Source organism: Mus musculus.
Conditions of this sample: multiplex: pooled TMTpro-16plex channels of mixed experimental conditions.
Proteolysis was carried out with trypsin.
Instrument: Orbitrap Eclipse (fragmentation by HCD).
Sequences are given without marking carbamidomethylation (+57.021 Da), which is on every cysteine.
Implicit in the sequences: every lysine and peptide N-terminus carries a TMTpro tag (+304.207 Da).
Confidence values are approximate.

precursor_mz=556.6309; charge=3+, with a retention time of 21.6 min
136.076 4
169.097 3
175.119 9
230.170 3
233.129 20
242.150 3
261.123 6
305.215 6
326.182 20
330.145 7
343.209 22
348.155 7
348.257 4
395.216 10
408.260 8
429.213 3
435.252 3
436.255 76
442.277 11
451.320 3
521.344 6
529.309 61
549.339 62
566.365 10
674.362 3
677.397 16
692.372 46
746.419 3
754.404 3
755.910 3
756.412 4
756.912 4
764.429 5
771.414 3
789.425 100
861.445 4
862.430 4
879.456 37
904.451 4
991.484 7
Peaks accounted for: 175.12 -> y1, 343.21 -> y3, 442.28 -> y4, 529.31 -> y5, 692.37 -> y6, 789.43 -> y7, 395.22 -> y7++, 904.45 -> y8, 991.48 -> y9, 436.26 -> b1, 549.34 -> b2, 677.40 -> b3, 764.43 -> b4, 879.46 -> b5, 326.18 -> y3-NH3, 674.36 -> y6-H2O, 771.41 -> y7-H2O, 746.42 -> b4-H2O, 861.45 -> b5-H2O, 862.43 -> b5-NH3, 408.26 -> a1, 521.34 -> a2, 169.10 -> internal PA, 233.13 -> internal PY-CO, 242.15 -> internal LQ, 261.12 -> internal PY, 330.15 -> internal PYS-H2O, 348.16 -> internal PYS, 136.08 -> Imm-Y, 305.22 -> whole tag
Peptide call: MLQSDPYSVPAR
Confidence: near certain, 99%
Modifications: only the fixed ones | Elemental formula: C67[13C]7H119N17[15N]2O22S | Monoisotopic mass: 1666.8673 Da | Share of listed intensity explained: 94% | Backbone bonds with an ion: 10 of 11 | Species: Mus musculus